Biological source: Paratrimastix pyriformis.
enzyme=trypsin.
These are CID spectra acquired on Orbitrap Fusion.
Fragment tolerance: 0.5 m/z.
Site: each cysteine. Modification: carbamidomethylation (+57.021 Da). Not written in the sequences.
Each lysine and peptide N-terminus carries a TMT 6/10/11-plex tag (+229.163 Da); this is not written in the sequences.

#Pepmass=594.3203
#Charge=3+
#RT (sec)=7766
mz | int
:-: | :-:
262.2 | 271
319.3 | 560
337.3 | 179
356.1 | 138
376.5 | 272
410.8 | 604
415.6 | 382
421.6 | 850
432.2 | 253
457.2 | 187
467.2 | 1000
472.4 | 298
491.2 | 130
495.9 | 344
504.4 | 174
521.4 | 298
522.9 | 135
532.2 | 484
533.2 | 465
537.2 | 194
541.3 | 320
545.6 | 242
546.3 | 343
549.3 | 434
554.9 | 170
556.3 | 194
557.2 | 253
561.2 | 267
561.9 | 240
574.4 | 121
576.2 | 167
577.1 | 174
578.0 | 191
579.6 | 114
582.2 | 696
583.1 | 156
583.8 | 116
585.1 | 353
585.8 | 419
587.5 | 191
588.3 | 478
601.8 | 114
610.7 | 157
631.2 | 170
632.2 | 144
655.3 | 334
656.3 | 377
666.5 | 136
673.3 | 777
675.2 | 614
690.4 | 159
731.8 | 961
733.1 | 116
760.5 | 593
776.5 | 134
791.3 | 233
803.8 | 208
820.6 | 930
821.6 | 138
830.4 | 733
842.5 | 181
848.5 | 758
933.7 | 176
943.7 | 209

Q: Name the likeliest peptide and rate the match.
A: AMAAVFLGTEELGSR (confidence 0.99)

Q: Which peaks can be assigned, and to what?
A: 467.2 b7++; 731.8 b12++; 820.6 b6; 848.5 y8; 675.2 y13++ or b11++; 760.5 b13++; 319.3 y3; 588.3 parent-H2O+++; 495.9 b8++; 262.2 y2; 561.2 y5; 432.2 y4 or b2; 791.3 y7; 933.7 b7; 554.9 y10++; 690.4 y6; 821.6 b6 13C; 666.5 b11-H2O++ or y13-H2O++; 574.4 b4

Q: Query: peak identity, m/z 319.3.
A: Ion y3 is the peak at m/z 319.3: the last 3 residues (GSR), charge 1+.

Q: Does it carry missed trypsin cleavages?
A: None were missed.